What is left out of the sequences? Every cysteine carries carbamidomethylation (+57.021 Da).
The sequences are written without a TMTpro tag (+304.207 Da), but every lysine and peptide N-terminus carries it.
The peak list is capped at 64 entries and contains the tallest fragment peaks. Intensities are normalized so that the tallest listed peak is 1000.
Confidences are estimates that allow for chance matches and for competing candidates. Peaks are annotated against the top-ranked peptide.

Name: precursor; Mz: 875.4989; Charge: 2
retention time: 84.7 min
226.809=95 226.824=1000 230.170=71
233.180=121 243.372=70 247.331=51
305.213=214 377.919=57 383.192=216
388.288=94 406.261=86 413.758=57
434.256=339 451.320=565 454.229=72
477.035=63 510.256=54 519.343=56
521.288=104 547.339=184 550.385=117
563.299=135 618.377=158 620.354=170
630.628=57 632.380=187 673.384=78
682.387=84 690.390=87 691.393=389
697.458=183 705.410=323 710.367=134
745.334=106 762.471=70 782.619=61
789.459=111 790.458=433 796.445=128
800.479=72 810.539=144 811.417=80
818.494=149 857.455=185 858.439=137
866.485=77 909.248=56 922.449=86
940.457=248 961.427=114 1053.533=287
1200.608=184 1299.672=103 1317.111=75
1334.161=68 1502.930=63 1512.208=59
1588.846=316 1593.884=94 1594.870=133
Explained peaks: 305.213 = tag ion, 406.261 = a1, 434.256 = b1, 451.320 = y1, 550.385 = y2, 563.299 = b2, 697.458 = y3, 710.367 = b3, 810.539 = y4, 811.417 = b4, 866.485 = precursor-H2O^2, 922.449 = b5-H2O, 940.457 = b5, 1053.533 = b6, 1200.608 = b7, 1299.672 = b8
Candidate: Q[Deamidated]EFTELFVK
Est. probability: 0.99
Matched intensity: 32%
Bond coverage: 8 of 8
Protein: Large ribosomal subunit protein bL21 (rplU, Q6MGS3)
Location: 90-98
Organism: Bdellovibrio bacteriovorus
Residues whose order the peaks leave open: none

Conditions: Proteins were digested with trypsin. Instrument: Orbitrap Fusion Lumos.